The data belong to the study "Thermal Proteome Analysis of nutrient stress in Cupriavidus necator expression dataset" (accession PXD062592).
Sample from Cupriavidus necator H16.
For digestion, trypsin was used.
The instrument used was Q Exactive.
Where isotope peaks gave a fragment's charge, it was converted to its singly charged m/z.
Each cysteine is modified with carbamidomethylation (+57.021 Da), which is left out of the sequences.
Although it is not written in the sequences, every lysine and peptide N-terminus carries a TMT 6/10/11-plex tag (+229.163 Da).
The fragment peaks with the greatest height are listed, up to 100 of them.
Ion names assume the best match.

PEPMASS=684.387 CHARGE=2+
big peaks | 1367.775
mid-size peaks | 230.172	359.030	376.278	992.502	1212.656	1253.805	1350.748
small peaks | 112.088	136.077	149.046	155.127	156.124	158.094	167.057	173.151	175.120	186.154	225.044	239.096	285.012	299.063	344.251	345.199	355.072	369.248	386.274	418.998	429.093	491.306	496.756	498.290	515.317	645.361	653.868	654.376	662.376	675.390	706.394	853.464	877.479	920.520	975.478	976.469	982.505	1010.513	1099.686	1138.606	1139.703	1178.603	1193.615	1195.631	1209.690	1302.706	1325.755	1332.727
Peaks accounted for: 112.09 -> Imm-R-NH3, 230.17 -> cleaved tag, 376.28 -> y1+, 386.27 -> b1+, 491.31 -> y2+, 496.76 -> b6++, 498.29 -> b2-NH3+, 515.32 -> b2+, 645.36 -> b3-NH3+, 675.39 -> p-H2O++, 706.39 -> y4+, 853.46 -> y5+, 877.48 -> b5+, 975.48 -> b6-NH3+, 982.51 -> y6+, 992.50 -> b6+, 1367.78 -> p+
Possible sequences:
- REFTNDK | 95%
Molecular formula: C54[13C]8H100N14[15N]2O18; Monoisotopic mass: 1366.7611 Da; Share of listed intensity explained: 47%; Protein: ABC-type transporter, periplasmic component: HAAT family (H16_A3630, Q0K5N4); Location: 203-209